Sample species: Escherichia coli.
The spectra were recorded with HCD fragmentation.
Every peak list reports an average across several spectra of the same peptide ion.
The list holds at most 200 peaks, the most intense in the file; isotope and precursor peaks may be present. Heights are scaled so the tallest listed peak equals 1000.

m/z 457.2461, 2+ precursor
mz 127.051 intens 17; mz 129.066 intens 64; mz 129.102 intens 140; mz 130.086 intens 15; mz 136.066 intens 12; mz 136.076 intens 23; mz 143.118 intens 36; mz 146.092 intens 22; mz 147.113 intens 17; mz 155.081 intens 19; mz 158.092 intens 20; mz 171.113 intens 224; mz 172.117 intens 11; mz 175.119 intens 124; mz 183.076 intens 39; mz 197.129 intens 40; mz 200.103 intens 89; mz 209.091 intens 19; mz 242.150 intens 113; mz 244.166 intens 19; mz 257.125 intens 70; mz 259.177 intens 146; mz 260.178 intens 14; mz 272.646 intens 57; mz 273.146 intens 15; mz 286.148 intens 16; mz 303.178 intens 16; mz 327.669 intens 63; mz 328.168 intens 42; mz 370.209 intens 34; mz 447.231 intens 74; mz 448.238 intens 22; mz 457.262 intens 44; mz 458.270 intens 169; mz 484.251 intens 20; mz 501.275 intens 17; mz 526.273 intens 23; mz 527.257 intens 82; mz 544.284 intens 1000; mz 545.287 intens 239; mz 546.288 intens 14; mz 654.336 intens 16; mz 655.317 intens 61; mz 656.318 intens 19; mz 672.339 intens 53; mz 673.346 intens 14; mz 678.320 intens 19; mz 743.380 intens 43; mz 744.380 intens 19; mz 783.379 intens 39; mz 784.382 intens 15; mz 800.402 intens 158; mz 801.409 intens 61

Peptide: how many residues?
A total of 9 residues.

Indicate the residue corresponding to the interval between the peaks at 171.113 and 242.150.
The peaks are 71.037 apart, matching alanine (A) with residue mass 71.037.

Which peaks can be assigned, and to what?
129.066 -> GA internal, 143.118 -> a2, 155.081 -> PG internal, 158.092 -> y1-NH3, 171.113 -> b2, 172.117 -> b2 iso1, 175.119 -> y1, 200.103 -> AQ internal, 242.150 -> b3, 257.125 -> GAQ internal, 272.646 -> y5^2, 273.146 -> y5^2 iso1, 286.148 -> y2-NH3, 303.178 -> y2, 327.669 -> y6-H2O^2, 328.168 -> y6-H2O^2 iso1, 370.209 -> b4, 447.231 -> y4, 448.238 -> y4 iso1, 526.273 -> y5-H2O, 527.257 -> y5-NH3, 544.284 -> y5, 545.287 -> y5 iso1, 546.288 -> y5 iso2, 654.336 -> y6-H2O, 655.317 -> y6-NH3, 656.318 -> y6-NH3 iso1, 672.339 -> y6, 673.346 -> y6 iso1, 743.380 -> y7, 744.380 -> y7 iso1, 783.379 -> y8-NH3, 784.382 -> y8-NH3 iso1, 800.402 -> y8, 801.409 -> y8 iso1

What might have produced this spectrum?
LGAQPGSQR
Confidence: very strong, 99%
Lower-ranked matches: none in contention

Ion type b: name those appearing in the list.
b2, b3 and b4.

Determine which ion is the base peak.
m/z 544.284, ion y5, the last 5 residues (PGSQR), charge 1+.

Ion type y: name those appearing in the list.
y1, y2, y4, y5, y6, y7 and y8.

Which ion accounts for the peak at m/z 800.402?
m/z 800.402, ion y8, the last 8 residues (GAQPGSQR), charge 1+.